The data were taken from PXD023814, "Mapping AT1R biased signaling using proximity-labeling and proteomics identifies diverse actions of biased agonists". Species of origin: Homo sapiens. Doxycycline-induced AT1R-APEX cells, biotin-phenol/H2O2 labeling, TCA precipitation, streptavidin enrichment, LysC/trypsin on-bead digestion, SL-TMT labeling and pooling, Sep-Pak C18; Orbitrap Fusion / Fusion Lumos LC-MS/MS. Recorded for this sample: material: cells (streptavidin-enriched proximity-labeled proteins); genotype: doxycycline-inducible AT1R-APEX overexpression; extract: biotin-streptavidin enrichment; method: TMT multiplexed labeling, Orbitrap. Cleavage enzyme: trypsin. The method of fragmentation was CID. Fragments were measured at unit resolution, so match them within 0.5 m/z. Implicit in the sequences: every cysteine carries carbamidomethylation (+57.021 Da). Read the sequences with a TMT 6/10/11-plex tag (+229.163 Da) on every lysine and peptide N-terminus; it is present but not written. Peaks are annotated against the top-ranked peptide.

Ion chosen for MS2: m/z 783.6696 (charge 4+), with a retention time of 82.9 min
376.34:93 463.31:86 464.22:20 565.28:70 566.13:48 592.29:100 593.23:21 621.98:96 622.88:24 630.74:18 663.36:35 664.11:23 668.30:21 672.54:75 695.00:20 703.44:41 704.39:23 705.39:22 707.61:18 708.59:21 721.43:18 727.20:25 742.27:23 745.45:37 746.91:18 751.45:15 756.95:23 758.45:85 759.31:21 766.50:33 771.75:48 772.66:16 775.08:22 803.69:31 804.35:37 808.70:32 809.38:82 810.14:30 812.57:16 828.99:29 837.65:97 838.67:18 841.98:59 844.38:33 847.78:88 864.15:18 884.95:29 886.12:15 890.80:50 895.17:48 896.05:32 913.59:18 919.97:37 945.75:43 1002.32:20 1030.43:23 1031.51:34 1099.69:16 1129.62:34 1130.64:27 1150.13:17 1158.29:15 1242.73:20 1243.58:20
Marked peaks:
y(1) 376.34
y(2) 463.31
y(3) 592.29
y(10)²⁺ 703.44
y(12)²⁺ 809.38
y(13)²⁺ 837.65
y(14)²⁺ 895.17
y(15)²⁺ 945.75
y(16)²⁺ 1002.32
b(5) 844.38
b(6) 1030.43
b(7) 1129.62
b(8) 1242.73
b(11)²⁺ 758.45
b(13)²⁺ 864.15
y(2) M+1 464.22
y(3) M+1 593.23
b(7) M+1 1130.64
Ranked matches:
* EEDLQWVLTDGPNPPYMVLLESK - probable
Mods: only the fixed ones; Theoretical neutral mass: 3130.6302 Da; Explained intensity: 38%; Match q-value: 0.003; Protein match: Nicastrin (NCSTN, Q92542); Organism: Homo sapiens; Precursor neutral mass: 3130.649 Da; Order not fixed by the main ion series: E1-Q5, P12-N13, P14-L20